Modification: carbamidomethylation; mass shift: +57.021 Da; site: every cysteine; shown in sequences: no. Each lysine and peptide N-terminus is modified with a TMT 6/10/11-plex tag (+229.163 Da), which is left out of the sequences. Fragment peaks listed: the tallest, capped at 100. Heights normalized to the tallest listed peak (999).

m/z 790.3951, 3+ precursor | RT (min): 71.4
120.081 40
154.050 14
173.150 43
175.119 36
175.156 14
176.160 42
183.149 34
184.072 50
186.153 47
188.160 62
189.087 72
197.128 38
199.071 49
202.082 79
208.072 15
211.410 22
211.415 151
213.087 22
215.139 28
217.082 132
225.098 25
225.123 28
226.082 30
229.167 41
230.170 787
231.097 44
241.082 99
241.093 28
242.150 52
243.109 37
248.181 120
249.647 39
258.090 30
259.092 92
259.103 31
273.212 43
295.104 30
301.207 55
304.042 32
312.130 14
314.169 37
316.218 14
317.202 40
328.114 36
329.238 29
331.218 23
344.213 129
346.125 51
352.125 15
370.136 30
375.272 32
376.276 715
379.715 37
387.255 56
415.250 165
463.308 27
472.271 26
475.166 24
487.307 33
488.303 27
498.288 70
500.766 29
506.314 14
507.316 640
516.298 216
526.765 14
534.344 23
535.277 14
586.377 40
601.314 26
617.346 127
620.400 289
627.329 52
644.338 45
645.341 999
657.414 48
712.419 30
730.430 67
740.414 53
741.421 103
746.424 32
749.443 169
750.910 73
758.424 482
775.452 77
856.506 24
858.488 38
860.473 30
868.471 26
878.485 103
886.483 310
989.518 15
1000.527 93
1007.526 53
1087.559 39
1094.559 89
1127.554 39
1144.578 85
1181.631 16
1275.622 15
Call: NATELQNSGMSEEELMK
Probability: 0.99
Close rivals: none
Elemental formula: C92[13C]8H167N23[15N]2O36S2; Species: Mus musculus; Residues whose order the peaks leave open: none
Annotated peaks: 184.072 -> internal-NS-H2O; 189.087 -> internal-SE-CO; 199.071 -> internal-SE-H2O; 202.082 -> internal-NS; 213.087 -> internal-TE-H2O; 217.082 -> internal-SE; 230.170 -> cleaved tag; 231.097 -> internal-TE; 241.082 -> internal-EE-H2O; 241.093 -> internal-NSG-H2O; 242.150 -> internal-LQ; 243.109 -> internal-QN; 259.092 -> internal-EE; 259.103 -> internal-NSG; 316.218 -> a1; 328.114 -> internal-SEE-H2O; 344.213 -> b1; 346.125 -> internal-SEE; 376.276 -> y1; 387.255 -> a2; 415.250 -> b2; 475.166 -> internal-SEEE; 488.303 -> a3; 498.288 -> b3-H2O; 507.316 -> y2; 516.298 -> b3; 617.346 -> a4; 620.400 -> y3; 627.329 -> b4-H2O; 645.341 -> b4; 730.430 -> a5; 740.414 -> b5-H2O; 749.443 -> y4; 758.424 -> b5; 858.488 -> a6; 860.473 -> y5-H2O; 868.471 -> b6-H2O; 878.485 -> y5; 886.483 -> b6; 989.518 -> y6-H2O; 1000.527 -> b7; 1007.526 -> y6; 1087.559 -> b8; 1094.559 -> y7; 1127.554 -> b9-NH3; 1144.578 -> b9; 1275.622 -> b10

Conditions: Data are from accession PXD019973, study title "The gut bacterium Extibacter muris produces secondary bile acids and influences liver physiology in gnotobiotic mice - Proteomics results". The sample was obtained from Mus musculus. Conditions of this sample: material: liver. Peptides were produced with trypsin as the protease. The experiment used Q Exactive HF as its mass spectrometer.